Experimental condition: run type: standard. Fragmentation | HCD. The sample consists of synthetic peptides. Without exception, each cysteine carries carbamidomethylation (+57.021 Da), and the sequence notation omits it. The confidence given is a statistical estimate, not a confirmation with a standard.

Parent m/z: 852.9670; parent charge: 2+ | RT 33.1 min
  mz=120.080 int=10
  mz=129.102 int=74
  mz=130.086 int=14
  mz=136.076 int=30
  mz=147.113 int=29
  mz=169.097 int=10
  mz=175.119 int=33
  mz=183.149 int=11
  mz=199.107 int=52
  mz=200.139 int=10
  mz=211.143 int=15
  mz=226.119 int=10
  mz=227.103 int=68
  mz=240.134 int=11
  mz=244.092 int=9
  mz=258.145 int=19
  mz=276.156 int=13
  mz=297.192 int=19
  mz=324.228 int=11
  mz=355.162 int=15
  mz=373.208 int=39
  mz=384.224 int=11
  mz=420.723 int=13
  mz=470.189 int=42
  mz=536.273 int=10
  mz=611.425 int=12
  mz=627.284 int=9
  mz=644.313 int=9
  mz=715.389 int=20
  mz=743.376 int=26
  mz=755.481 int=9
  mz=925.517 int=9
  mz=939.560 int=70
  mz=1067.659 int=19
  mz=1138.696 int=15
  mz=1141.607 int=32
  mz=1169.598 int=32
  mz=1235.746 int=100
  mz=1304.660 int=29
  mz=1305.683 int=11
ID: PEQDPAKSPGSPLLLR
Probability correct: 99%
Alternative assignments: none close
Molecular formula: C75H125N21O24; Share of listed intensity explained: 58%; Bond coverage: 10 of 15; Precursor neutral mass: 1703.919 Da
Explained peaks:
- internal PA, 169.097
- y1+, 175.119
- internal PL-CO, 183.149
- a2+, 199.107
- internal AK, 200.139
- internal PL, 211.143
- b2+, 227.103
- internal QD, 244.092
- internal PAK, 297.192
- internal PLL, 324.228
- b3+, 355.162
- internal PAKS, 384.224
- b4+, 470.189
- y5+, 611.425
- b13-NH3++, 644.313
- y7+, 755.481
- y9+, 939.560
- y10+, 1067.659
- y11+, 1138.696
- y12+, 1235.746
- b13+, 1304.660